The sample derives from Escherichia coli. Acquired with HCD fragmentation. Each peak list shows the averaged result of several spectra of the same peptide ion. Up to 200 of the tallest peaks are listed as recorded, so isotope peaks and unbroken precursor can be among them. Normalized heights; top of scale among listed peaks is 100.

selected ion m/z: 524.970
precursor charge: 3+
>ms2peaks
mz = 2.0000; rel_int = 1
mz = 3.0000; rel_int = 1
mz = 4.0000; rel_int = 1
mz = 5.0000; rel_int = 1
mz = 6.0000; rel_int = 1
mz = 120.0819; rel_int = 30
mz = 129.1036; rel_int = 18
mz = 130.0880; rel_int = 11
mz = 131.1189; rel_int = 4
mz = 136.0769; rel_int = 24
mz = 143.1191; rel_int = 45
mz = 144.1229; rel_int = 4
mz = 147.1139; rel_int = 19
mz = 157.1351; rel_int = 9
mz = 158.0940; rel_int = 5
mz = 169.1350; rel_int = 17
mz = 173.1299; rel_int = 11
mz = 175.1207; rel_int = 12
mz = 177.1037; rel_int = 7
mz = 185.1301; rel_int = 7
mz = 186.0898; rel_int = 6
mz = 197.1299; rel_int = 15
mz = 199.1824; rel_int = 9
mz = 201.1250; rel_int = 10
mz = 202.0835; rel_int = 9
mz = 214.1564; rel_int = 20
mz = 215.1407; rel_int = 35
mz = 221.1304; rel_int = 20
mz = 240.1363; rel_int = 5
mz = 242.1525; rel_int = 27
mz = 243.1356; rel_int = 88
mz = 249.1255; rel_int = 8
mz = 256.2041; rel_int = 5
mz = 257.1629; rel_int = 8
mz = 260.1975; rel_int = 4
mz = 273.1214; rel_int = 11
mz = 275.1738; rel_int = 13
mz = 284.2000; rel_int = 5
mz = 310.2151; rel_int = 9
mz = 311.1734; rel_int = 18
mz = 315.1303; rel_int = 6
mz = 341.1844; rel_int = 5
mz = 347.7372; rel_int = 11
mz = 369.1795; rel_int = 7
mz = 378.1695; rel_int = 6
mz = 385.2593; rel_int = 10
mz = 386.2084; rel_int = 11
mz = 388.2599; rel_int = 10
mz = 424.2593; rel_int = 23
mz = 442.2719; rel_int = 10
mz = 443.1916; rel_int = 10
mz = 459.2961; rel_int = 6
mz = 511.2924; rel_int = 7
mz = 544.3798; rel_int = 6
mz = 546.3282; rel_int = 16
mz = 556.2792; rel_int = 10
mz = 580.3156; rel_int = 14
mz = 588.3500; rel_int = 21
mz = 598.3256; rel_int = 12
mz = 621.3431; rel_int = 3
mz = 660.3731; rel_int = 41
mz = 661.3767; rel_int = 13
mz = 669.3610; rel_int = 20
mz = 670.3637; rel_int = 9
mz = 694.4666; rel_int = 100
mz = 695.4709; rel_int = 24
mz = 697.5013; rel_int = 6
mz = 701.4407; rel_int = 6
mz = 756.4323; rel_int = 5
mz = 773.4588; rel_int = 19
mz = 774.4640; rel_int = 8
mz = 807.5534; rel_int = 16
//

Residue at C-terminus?
K, that is, lysine.

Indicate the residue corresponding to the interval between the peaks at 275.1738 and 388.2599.
The step is 113.0861; leucine or isoleucine (L/I) has residue mass 113.0841 and matches it.

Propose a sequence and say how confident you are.
[Carbamidomethyl]-LASLSSALLNSALQK
Assignment confidence: almost certain

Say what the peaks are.
129.10 [y1-H2O]; 130.09 [y1-NH3]; 143.12 [a1]; 144.12 [a1 13C]; 147.11 [y1]; 214.16 [a2]; 242.15 [b2]; 257.16 [y2-H2O]; 273.12 [internal NSA]; 275.17 [y2]; 311.17 [b3-H2O]; 386.21 [internal LNSA]; 388.26 [y3]; 424.26 [b4-H2O]; 442.27 [b4]; 459.30 [y4]; 511.29 [b5-H2O]; 546.33 [y5]; 598.33 [b6-H2O]; 660.37 [y6]; 661.38 [y6 13C]; 669.36 [b7-H2O]; 670.36 [b7-H2O 13C]; 756.43 [y7-NH3]; 773.46 [y7]; 774.46 [y7 13C]